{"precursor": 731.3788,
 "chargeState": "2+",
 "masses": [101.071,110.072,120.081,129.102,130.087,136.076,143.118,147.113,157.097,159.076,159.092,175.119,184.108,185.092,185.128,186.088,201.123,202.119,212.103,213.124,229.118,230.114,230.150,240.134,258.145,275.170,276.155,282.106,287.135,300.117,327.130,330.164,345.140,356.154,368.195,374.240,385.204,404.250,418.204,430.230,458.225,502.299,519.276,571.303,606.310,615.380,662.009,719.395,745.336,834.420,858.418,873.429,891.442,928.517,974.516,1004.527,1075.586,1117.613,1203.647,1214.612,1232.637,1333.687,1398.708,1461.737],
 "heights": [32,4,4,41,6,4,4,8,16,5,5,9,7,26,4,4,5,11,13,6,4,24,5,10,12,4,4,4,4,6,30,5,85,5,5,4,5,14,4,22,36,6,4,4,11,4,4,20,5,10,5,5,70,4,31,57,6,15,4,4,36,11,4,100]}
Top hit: (+57.02)-ATDILGDLSDKEK
Certainty: good
PTMs: carbamidomethylation on the N-terminus
Chemical formula: C61H104N16O25
Theoretical neutral mass: 1460.7359 Da
Error: +4.9 ppm
Bonds covered: 12 of 12
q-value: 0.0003
Stretches of unproven order: none
Annotated peaks: {"101.071": "a1", "129.102": "y1-H2O", "130.087": "y1-NH3", "147.113": "y1", "201.123": "int(LS)", "202.119": "a2", "212.103": "b2-H2O", "229.118": "int(DI)", "230.114": "b2", "258.145": "y2-H2O", "276.155": "y2", "327.130": "b3-H2O", "330.164": "int(TDI)", "345.140": "b3", "404.250": "y3", "430.230": "a4", "458.225": "b4", "519.276": "y4", "571.303": "b5", "606.310": "y5", "719.395": "y6", "834.420": "y7", "873.429": "y8-H2O", "891.442": "y8", "1004.527": "y9", "1117.613": "y10", "1232.637": "y11", "1333.687": "y12", "1461.737": "precursor"}

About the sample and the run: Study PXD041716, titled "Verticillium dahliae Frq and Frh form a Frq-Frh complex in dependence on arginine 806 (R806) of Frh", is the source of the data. Sample from Verticillium dahliae JR2. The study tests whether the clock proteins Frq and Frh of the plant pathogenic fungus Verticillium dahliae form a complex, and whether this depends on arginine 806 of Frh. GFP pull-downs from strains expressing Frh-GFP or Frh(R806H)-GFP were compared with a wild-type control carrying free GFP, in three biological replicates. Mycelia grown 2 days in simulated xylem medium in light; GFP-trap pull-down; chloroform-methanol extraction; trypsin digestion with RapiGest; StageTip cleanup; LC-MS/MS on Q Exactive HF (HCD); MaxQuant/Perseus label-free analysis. Recorded for this sample: strain: JR2; material: mycelium; medium: simulated xylem medium; time: 2 days; extract: GFP pull-down eluate. Cleaved with trypsin. MS/MS acquired on Q Exactive HF. Fragments with a clear isotope pattern were recalculated as singly charged ions.